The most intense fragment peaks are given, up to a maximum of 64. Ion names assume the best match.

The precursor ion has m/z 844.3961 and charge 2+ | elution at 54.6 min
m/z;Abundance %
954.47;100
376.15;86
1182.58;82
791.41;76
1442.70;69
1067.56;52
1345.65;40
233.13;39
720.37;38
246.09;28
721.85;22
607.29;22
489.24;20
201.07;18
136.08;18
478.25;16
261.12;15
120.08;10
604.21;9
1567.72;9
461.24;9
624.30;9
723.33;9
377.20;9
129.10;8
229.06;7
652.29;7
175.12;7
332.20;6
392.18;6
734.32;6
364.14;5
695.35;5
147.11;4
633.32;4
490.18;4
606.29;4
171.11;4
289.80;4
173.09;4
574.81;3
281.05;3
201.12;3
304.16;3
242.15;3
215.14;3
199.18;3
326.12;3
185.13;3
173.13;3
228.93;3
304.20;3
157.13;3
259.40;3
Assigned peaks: y1 = 175.12 | y3 = 377.20 | y4 = 478.25 | y5 = 607.29 | y6 = 720.37 | y7 = 791.41 | y8 = 954.47 | y9 = 1067.56 | y10 = 1182.58 | y11 = 1345.65 | y12 = 1442.70 | y12 2+ = 721.85 | b2 = 246.09 | b6 = 734.32 | b2-NH3 = 229.06 | b3-NH3 = 326.12 | b5-NH3 = 604.21 | int(AL-CO) = 157.13 | int(TA) = 173.09 | int(AL) = 185.13 | int(PY-CO) = 233.13 | int(PY) = 261.12 | int(PYD) = 376.15 | int(YDL) = 392.18 | int(PYDL) = 489.24 | int(PYDLY) = 652.29 | int(PYDLYA) = 723.33 | imm(Y) = 136.08
Top candidate: MNPYDLYALETAMR (confidence 99%)
PTMs: none; Calculated mass: 1686.7746 Da; Explained intensity: 85%; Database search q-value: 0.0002; Protein match: Electron transfer flavoprotein small subunit (ANACAC_01351, B0MCQ9); Taxon: Anaerostipes caccae; Precursor neutral mass: 1686.778 Da

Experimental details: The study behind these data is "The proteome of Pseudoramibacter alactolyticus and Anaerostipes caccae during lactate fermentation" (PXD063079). Species in the dataset: Anaerostipes caccae and Pseudoramibacter alactolyticus. The sample: material: cells; time: mid-exponential phase. Proteins were digested with trypsin. Precursors were fragmented using HCD; instrument: Q Exactive.